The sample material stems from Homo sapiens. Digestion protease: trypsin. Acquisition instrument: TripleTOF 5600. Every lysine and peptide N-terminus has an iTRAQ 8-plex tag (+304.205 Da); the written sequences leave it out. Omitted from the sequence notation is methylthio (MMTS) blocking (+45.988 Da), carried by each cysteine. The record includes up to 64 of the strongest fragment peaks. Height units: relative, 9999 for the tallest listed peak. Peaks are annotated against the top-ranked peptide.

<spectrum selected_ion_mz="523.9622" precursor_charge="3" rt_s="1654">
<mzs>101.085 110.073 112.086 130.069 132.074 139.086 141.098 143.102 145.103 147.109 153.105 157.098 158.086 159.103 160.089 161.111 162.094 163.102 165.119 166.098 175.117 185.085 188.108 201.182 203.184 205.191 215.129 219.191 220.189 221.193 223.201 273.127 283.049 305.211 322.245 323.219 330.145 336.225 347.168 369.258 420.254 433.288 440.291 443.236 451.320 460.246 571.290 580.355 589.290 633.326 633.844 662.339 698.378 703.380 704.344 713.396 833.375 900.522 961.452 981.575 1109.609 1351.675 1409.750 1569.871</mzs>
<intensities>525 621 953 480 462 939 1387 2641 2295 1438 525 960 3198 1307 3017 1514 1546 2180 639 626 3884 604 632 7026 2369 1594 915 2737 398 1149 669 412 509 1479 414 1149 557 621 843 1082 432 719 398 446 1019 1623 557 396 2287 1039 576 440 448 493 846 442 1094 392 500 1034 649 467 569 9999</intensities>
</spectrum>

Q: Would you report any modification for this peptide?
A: No modification to report.

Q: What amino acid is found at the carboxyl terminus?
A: R = arginine.

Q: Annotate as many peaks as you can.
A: y1 175.12, y3 347.17, y4 460.25, y5 589.29, b1 2+ 369.26, b3 981.58, b7 2+ 698.38, immonium R-NH3 112.09, cleaved tag 305.21

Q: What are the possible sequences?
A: KEDELGDR [99%]

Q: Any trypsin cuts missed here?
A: Missed after K1; count 1.